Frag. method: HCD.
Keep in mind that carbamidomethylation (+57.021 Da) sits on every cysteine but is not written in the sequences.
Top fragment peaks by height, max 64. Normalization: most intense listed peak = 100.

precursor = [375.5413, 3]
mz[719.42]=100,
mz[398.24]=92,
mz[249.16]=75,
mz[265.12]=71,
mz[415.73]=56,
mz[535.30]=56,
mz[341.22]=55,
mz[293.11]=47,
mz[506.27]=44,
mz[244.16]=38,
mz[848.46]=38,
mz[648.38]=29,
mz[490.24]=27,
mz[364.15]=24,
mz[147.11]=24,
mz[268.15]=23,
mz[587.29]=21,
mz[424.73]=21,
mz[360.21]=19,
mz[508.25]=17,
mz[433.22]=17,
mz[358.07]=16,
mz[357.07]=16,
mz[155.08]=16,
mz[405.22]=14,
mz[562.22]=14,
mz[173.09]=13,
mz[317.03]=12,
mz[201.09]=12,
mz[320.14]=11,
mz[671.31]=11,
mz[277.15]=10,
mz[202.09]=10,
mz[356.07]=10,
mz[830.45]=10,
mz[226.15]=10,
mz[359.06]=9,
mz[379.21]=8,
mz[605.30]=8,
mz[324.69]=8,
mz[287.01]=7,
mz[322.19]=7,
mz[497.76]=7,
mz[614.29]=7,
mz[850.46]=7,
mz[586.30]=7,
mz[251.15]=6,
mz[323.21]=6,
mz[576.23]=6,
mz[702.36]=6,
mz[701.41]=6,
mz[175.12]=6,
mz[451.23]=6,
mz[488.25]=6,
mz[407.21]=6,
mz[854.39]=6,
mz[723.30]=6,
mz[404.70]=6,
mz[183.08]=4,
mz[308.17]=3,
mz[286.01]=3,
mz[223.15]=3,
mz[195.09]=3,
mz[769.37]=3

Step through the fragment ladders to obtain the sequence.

Precursor neutral mass is 1123.602 Da (m/z 375.5413, charge state 3+).

Here is the y series, read from the C-terminus and starting from water plus a proton (19.018):
y1 147.11: +128.09 = K
y2 244.16: +97.05 = P
y3 341.22: +97.06 = P
y4 398.24: +57.02 = G
y5 535.30: +137.06 = H
y6 648.38: +113.08 = L/I
y7 719.42: +71.04 = A
y8 848.46: +129.04 = E
From the last y ion to the whole peptide (MH+): 276.15 = possibly L/I + Y

Putting the steps together: [276.15 Da]EALHGPPK. This is not a full sequence. L is written for L/I.

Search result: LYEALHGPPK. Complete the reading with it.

Gap 276.15 -> LY (276.147)
Peptide mass: 1123.603 Da (calculated).

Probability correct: 99%
Assignments: 147.11 [y1], 155.08 [GP internal], 173.09 [EA-CO internal], 183.08 [EA-H2O internal], 195.09 [HG internal], 201.09 [EA internal], 223.15 [LH-CO internal], 226.15 [y2-H2O], 244.16 [y2], 249.16 [a2], 251.15 [LH internal], 265.12 [YE-CO internal], 268.15 [y5 2+], 277.15 [b2], 293.11 [YE internal], 308.17 [LHG internal], 322.19 [ALH internal], 323.21 [y3-H2O], 324.69 [y6 2+], 341.22 [y3], 360.21 [y7 2+], 364.15 [YEA internal], 379.21 [ALHG internal], 398.24 [y4], 405.22 [LHGP internal], 415.73 [y8-H2O 2+], 424.73 [y8 2+], 451.23 [EALH internal], 497.76 [y9-NH3 2+], 506.27 [y9 2+], 535.30 [y5], 648.38 [y6], 719.42 [y7], 830.45 [y8-H2O], 848.46 [y8]